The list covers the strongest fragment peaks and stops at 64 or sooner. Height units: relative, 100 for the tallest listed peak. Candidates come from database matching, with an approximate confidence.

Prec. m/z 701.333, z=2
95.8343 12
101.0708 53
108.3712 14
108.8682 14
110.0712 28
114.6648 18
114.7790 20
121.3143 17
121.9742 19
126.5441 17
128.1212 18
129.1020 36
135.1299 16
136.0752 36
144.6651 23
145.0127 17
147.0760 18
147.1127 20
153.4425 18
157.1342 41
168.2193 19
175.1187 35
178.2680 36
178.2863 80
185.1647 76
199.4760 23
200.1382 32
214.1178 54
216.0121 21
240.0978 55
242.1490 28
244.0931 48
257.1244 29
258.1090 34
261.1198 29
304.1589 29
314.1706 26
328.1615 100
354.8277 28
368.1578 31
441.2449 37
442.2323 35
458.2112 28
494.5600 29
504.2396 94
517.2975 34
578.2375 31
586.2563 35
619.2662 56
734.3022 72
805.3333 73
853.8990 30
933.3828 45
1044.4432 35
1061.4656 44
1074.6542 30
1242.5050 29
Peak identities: 175.1187 y1, 304.1589 y2, 504.2396 y4, 619.2662 y5, 734.3022 y6, 805.3333 y7, 933.3828 y8, 1061.4656 y9, 1044.4432 y9-17, 586.2563 y10-18^2, 185.1647 a2, 328.1615 internal QQA, 101.0708 immonium Q
Sequence: VLQQQADDAEER (99%)
PTMs: none
Chemical formula: C56H92N18O24
Calculated monoisotopic mass: 1400.6532 Da
Bonds covered: 8 of 11
Peptide ends: one end was not made by the enzyme

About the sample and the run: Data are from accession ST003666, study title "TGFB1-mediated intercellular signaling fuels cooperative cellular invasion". Sampled organism(s): Homo sapiens. Sample conditions: material: conditioned medium; strain: leader subpopulation. The protease here was trypsin. How were the spectra acquired? On Thermo Orbitrap Fusion Lumos Tribrid, using HCD.